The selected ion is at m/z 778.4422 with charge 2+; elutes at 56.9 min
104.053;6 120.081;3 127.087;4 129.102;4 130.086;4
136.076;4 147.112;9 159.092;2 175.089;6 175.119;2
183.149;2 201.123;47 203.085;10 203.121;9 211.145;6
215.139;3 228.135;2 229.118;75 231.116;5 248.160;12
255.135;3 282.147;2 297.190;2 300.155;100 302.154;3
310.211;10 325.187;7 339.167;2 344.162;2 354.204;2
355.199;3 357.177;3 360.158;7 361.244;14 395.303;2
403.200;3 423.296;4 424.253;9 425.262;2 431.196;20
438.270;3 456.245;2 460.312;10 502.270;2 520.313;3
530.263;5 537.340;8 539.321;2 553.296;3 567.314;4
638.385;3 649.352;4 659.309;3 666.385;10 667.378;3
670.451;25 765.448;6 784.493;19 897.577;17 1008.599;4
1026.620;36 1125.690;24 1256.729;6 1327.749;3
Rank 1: no reliable match
Neutral mass: 1554.870 Da

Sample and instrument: The proteins were cleaved with trypsin. MS/MS acquired on Q Exactive HF.